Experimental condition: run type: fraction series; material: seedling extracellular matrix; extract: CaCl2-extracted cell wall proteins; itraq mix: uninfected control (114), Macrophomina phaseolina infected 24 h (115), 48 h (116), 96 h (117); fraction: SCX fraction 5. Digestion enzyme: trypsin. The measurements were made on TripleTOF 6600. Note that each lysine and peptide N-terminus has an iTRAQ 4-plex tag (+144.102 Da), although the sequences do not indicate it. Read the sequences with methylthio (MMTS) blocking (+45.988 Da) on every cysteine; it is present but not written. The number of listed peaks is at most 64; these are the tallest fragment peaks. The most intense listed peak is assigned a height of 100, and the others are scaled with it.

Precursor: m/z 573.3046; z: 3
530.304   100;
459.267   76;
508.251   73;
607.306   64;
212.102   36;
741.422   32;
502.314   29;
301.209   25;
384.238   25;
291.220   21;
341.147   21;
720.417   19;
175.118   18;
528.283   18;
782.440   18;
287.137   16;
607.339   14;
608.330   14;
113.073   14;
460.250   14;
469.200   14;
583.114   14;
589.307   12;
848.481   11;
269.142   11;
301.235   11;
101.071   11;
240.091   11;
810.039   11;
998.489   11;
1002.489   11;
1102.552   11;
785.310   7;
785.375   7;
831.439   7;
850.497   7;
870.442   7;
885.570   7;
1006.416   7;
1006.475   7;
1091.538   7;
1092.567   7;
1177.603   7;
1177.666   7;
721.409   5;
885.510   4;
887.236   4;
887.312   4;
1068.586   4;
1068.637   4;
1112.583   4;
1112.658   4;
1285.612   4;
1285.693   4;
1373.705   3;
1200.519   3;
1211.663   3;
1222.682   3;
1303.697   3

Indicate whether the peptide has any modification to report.
No modifications to list.

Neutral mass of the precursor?
First m/z − 1.00728, then × 3: 1716.892 Da.

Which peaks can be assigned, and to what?
101.07 -> imm(Q); 175.12 -> y1+; 212.10 -> PN internal; 287.14 -> y2-NH3+; 301.21 -> b2+; 341.15 -> PNE internal; 384.24 -> b3-H2O+; 459.27 -> b4+; 469.20 -> PNEQ internal; 502.31 -> a5+; 508.25 -> y4+; 530.30 -> b5+; 589.31 -> y5-H2O+; 607.31 -> y5+; 720.42 -> y6+; 721.41 -> y6+ isotope; 741.42 -> b7+; 831.44 -> y7-NH3+; 848.48 -> y7+; 870.44 -> b8+; 998.49 -> b9+; 1091.54 -> y9+

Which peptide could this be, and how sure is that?
GVTGAPNEQLVGFER
Estimated probability: 99%

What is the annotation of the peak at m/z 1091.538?
m/z 1091.538, ion y9+, the last 9 residues (NEQLVGFER), charge 1+.